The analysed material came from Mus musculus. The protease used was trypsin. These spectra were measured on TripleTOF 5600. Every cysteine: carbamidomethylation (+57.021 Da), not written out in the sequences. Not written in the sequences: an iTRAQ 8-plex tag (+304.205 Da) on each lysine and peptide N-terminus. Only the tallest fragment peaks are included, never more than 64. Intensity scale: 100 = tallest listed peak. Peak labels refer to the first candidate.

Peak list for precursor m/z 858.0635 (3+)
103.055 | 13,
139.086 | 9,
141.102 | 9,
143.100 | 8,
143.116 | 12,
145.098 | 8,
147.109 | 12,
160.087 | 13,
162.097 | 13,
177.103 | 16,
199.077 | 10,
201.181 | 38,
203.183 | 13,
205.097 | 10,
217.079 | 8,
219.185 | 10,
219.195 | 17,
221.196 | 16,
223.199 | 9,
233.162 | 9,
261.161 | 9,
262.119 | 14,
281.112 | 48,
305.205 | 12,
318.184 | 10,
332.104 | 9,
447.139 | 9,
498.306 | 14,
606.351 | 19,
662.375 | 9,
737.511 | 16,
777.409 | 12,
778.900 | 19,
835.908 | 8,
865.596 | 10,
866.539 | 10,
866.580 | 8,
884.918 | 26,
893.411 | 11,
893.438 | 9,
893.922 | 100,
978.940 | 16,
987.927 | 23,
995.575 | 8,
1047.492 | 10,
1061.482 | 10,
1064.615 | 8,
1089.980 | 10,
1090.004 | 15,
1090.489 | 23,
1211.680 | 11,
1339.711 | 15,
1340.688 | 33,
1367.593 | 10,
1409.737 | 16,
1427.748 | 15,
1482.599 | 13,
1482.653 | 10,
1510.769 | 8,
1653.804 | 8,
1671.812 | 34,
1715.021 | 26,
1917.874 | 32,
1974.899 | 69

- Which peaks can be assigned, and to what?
  281.112 y2 +FD | 737.511 b1 +K | 866.539 b2 +E | 498.306 b3²⁺ +E | 1211.680 b5 +SE | 606.351 b5²⁺ | 1427.748 b7 +ES | 778.900 b8²⁺ +E | 1671.812 b9 +D | 893.922 b10²⁺ +D | 1917.874 b11 +M | 1974.899 b12 +G | 1061.482 b13²⁺ +F | 1090.004 b14²⁺ +G | 1064.615 b4-H2O | 1409.737 b7-H2O | 1653.804 b9-H2O | 884.918 b10-H2O²⁺ | 978.940 b12-H2O²⁺ | 177.103 internal-GF-CO | 205.097 internal-GF | 217.079 internal-ES | 261.161 internal-LF | 262.119 internal-GFG

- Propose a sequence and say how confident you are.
  * KEESEESEDDMGFGLFD, confident, 99%

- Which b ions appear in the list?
  b1, b2, b3, b5, b7, b8, b9, b10, b11, b12, b13 and b14.

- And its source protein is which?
  Large ribosomal subunit protein P1 (Rplp1, P47955), residues 98 to 114.